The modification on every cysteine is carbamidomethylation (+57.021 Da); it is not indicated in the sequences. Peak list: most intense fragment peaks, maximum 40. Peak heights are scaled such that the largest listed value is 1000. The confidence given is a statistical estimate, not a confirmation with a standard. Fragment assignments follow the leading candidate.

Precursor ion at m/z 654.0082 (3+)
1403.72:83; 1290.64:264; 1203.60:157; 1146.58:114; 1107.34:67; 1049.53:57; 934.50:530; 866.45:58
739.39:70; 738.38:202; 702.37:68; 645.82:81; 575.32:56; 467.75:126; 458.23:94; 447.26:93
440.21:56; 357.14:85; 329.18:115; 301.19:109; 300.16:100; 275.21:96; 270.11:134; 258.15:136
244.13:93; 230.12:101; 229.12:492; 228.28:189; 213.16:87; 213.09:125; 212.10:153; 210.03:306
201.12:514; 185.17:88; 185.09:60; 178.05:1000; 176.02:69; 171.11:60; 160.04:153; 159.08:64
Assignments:
  275.21 y2 +KK
  447.26 y4 +GD
  575.32 y5 +Q
  738.38 y6 +Y
  934.50 y8 +PV
  467.75 y8²⁺
  1049.53 y9 +D
  1146.58 y10 +P
  1203.60 y11 +G
  1290.64 y12 +S
  645.82 y12²⁺
  1403.72 y13 +L
  702.37 y13²⁺
  866.45 y17²⁺
  229.12 b2 +VE
  300.16 b3 +A
  458.23 b5 +SA
  440.21 b5-H2O
  739.39 b8-H2O
  201.12 a2
  159.08 int AS
  171.11 int AV
  185.09 int PD-CO
  185.17 int VL-CO
  213.09 int PD
  213.16 int VL
  244.13 int DK
  258.15 int SAV
  270.11 int GPD
  329.18 int ASAV
  357.14 int SGPD
Best match: VEASAVLSGPDPVYQGDKK (confident, 99%)
Formula: C86H138N22O30
Calculated mass: 1958.9949 Da
Precursor error: +4.0 ppm
Matched intensity: 67%
Stretches of unproven order: V1-E2, S4-A5, P12-V13, G16-D17

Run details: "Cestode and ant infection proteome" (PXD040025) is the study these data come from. The sample is from Temnothorax nylanderi. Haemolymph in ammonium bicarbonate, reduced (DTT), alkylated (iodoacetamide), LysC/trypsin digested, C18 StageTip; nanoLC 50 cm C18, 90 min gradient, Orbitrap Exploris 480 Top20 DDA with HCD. Digested with trypsin. Ions fragmented via HCD.